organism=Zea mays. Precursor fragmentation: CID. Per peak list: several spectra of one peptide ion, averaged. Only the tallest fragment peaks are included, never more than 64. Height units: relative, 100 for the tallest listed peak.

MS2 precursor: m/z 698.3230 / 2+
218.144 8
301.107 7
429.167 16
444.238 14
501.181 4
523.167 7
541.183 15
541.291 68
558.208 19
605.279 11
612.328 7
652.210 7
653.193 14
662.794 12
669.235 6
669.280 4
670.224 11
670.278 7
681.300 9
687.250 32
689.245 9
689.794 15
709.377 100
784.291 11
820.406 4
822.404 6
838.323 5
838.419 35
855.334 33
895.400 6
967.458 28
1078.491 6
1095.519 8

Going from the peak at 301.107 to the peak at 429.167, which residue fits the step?
Subtraction gives 128.060, which matches the residue mass of glutamine (Q) (128.059).

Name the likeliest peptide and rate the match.
ADNQEEPAPPEAK (0.99)

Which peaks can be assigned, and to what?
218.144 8 y2
301.107 7 b3
429.167 16 b4
444.238 14 y4
501.181 4 internal-NQEE
523.167 7 ?
541.183 15 b5-17
541.291 68 y5
558.208 19 b5
605.279 11 y11(2+)
612.328 7 y6
652.210 7 ?
653.193 14 ?
662.794 12 y12(2+)
669.235 6 b6-18
669.280 4 ?
670.224 11 b6-17
670.278 7 ?
681.300 9 ?
687.250 32 b6
689.245 9 ?
689.794 15 precursor-17(2+)
709.377 100 y7
784.291 11 b7
820.406 4 y8-18
822.404 6 ?
838.323 5 ?
838.419 35 y8
855.334 33 b8
895.400 6 ?
967.458 28 y9
1078.491 6 y10-17
1095.519 8 y10

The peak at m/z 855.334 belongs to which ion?
The ion observed at m/z 855.334 is b8. It represents the first 8 residues (ADNQEEPA), charge 1+.

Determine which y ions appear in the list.
y2, y4, y5, y6, y7, y8, y9, y10, y11 and y12.

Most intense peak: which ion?
What appears at m/z 709.377 is y7, namely the last 7 residues (PAPPEAK), charge 1+.

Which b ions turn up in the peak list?
b3, b4, b5, b6, b7 and b8.